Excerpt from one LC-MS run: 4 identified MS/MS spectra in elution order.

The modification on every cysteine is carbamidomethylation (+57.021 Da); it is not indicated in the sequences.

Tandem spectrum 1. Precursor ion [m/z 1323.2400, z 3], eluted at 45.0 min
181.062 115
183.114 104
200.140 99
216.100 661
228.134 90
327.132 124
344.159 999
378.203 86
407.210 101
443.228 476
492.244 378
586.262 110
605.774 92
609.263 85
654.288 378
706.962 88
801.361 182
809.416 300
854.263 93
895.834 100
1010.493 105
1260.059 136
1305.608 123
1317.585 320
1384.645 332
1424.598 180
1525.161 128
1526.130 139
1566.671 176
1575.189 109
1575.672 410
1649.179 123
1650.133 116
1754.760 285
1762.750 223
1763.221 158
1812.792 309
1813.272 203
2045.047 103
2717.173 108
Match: SQQVNNFTSNDVDMETDHYSN[+0.9840]GVGETSSNGFLNGSSK (0.85)
Formula: C162H243N47O68S; Error: +6.5 ppm; Matched intensity: 74%
Assignments: b2 = 216.100 | b3-NH3 = 327.132 | b3 = 344.159 | y4 = 378.203 | b4 = 443.228 | y5 = 492.244 | b6-NH3 = 654.288 | b7-NH3 = 801.361 | y8 = 809.416 | y10 = 1010.493 | y24 2+ = 1260.059 | b12-NH3 = 1317.585 | y14 = 1384.645 | y27 2+ = 1424.598 | y29 2+ = 1525.161 | y30-H2O 2+ = 1566.671 | y30 2+ = 1575.672 | y31 2+ = 1649.179 | y33-NH3 2+ = 1754.760 | y33 2+ = 1763.221 | y34 2+ = 1812.792

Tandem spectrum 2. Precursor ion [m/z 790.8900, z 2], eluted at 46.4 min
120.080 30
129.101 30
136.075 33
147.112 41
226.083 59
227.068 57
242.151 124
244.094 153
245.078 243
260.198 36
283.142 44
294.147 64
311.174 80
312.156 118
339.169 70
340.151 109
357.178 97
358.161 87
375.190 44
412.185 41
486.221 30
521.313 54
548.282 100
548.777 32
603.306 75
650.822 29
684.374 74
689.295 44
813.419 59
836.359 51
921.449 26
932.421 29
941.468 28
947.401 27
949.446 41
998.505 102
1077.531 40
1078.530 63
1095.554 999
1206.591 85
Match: ENIQ[+0.9840]PGQEYNFLK (0.85); EN[+0.9840]IQPGQEYNFLK (0.10)
Formula: C71H105N17O24; Error: +8.6 ppm; Matched intensity: 70%
Assignments (best match): Imm-F = 120.080 | y1-H2O = 129.101 | Imm-Y = 136.075 | y1 = 147.112 | b2-H2O = 226.083 | b2-NH3 = 227.068 | b2 = 244.094 | y2 = 260.198 | int(PGQ) = 283.142 | b3-H2O = 339.169 | b3-NH3 = 340.151 | b3 = 357.178 | int(Q[+0.9840]PGQ) = 412.185 | b4 = 486.221 | y4 = 521.313 | y9 2+ = 548.282 | y5 = 684.374 | int(PGQEYN) = 689.295 | y6 = 813.419 | y7 = 941.468 | y8 = 998.505 | y9-H2O = 1077.531 | y9-NH3 = 1078.530 | y9 = 1095.554 | y10-H2O = 1206.591

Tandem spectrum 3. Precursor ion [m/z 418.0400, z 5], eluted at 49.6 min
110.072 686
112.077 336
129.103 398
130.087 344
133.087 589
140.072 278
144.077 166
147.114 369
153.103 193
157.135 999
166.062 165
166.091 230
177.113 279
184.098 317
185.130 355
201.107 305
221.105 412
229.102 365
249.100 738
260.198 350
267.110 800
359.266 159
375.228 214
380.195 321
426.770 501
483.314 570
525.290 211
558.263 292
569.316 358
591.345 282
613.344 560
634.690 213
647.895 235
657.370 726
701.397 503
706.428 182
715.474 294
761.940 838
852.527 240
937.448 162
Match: IALEHPMLTDIHDKLVLK (0.90)
Formula: C95H160N24O26S; Error: -1.0 ppm; Matched intensity: 62%
Assignments: Imm-H = 110.072 | y1-H2O = 129.103 | y1-NH3 = 130.087 | y1 = 147.114 | a2 = 157.135 | b2 = 185.130 | int(PM-CO) = 201.107 | int(PM) = 229.102 | int(EH-H2O) = 249.100 | y2 = 260.198 | int(EH) = 267.110 | y3 = 359.266 | int(LEH) = 380.195 | y7 2+ = 426.770 | y8 2+ = 483.314 | int(PMLTD) = 558.263 | y10 2+ = 591.345 | y16 3+ = 634.690 | y11 2+ = 647.895 | y6 = 715.474 | y13 2+ = 761.940 | y7 = 852.527

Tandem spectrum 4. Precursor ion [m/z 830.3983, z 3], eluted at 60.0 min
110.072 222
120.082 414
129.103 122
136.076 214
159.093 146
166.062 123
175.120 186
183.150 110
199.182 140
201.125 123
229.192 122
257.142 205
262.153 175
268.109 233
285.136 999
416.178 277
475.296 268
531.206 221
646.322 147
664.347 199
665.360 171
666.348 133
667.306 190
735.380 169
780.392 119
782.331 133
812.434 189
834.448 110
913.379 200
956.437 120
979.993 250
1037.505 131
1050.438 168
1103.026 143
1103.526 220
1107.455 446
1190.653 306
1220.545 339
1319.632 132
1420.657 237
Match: FHMDPLSGAITVIGHMDFEESR (0.99)
Formula: C109H165N29O34S2; Error: +8.7 ppm; Matched intensity: 63%
Assignments: Imm-H = 110.072 | Imm-F = 120.082 | y1 = 175.120 | int(LS) = 201.125 | a2 = 257.142 | y2 = 262.153 | b2 = 285.136 | b3 = 416.178 | b4 = 531.206 | y5 = 667.306 | y6 = 782.331 | y7 = 913.379 | b9 = 956.437 | y18 2+ = 979.993 | y19 2+ = 1037.505 | y8 = 1050.438 | y20 2+ = 1103.026 | y20 2+ M+1 = 1103.526 | y9 = 1107.455 | y10 = 1220.545 | y12 = 1420.657

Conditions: The sample was obtained from Homo sapiens. Protease: trypsin. Acquired with HCD fragmentation.